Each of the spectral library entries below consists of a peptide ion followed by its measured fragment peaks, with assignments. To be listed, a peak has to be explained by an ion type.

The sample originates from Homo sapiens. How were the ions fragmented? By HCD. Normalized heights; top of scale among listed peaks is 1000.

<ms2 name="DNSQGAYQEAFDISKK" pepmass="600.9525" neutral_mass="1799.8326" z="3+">
<MZ>101.071 102.055 120.081 129.066 129.102 130.086 136.076 147.113 201.124 202.082 212.066 213.051 216.098 216.133 230.077 257.123 258.107 273.119 275.207 292.129 299.098 300.079 317.108 334.137 344.155 362.239 475.322 524.278 524.771 556.200 590.350 614.813 650.333 678.842 733.869 734.363 734.863 737.420 786.389 808.455 919.482 937.498 1048.529 1065.555 1228.618</MZ>
<ab>284 176 367 110 572 165 1000 280 74 269 264 328 215 193 831 73 107 149 139 299 282 92 278 98 76 332 286 110 148 66 291 192 115 507 112 186 208 393 208 428 97 436 156 151 124</ab>
<label>"Q immonium" "E immonium" "F immonium" "GA internal" "y1-H2O" "y1-NH3" "Y immonium" "y1" "IS internal" "a2" "b2-H2O" "b2-NH3" "SQ internal" "SK internal" "b2" "QGA internal" "QE internal" "SQG internal" "y2" "YQ internal" "b3-H2O" "b3-NH3" "b3" "AFD internal" "SQGA internal" "y3" "y4" "y9-H2O^2+" "y9-NH3^2+" "b6-NH3" "y5" "y10^2+" "y11^2+" "y12^2+" "y13-H2O^2+" "y13-NH3^2+" "y13-NH3^2+ isotope" "y6" "y14^2+" "y7" "y8-H2O" "y8" "y9-NH3" "y9" "y10"</label>
</ms2>
How sure: 0.99

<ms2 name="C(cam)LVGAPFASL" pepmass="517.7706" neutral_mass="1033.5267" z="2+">
<MZ>120.081 132.102 201.123 219.134 226.118 228.134 272.160 288.134 290.170 306.145 316.165 345.192 373.186 387.201 403.197 419.227 437.239 534.292 605.324 644.341</MZ>
<ab>107 999 150 930 131 41 116 31 76 61 1000 113 164 28 375 30 34 562 34 67</ab>
<label>"F immonium" "y1" "y2-H2O" "y2" "GAP internal" "VGA internal" "y3-H2O" "FAS-H2O internal" "y3" "FAS internal" "APF internal" "a3" "b3" "APFA internal" "PFAS internal" "y4-H2O" "y4" "y5" "y6" "y7-H2O"</label>
</ms2>
How sure: 0.99

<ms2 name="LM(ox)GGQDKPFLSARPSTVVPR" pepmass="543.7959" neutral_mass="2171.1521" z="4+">
<MZ>120.081 175.119 197.128 261.127 272.172 476.274 491.792 535.312 591.850 619.011 638.018 665.388 687.032 713.912 755.439 777.960 835.472</MZ>
<ab>194 237 191 91 121 107 96 254 271 97 614 244 291 1000 54 100 83</ab>
<label>"F immonium" "y1" "b2-CH4SO" "b2" "y2" "y13^3+" "y9^2+" "y10^2+" "y11^2+" "y17^3+" "y18^3+" "y12^2+" "y19^3+" "y13^2+" "y7" "y14^2+" "y15^2+"</label>
</ms2>
How sure: 0.99

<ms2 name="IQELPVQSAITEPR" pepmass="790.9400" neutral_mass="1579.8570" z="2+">
<MZ>197.130 225.125 242.152 258.109 272.174 354.169 371.196 484.280 502.271 549.305 615.347 773.424 901.480 1097.607 1210.701 1339.738</MZ>
<ab>21 110 294 27 94 31 538 90 51 42 31 108 93 1000 109 197</ab>
<label>"PV internal" "b2-NH3" "b2" "QE internal" "y2" "b3-NH3" "b3" "b4" "y4" "y10^2+" "y5" "y7" "y8" "y10" "y11" "y12"</label>
</ms2>
How sure: 0.99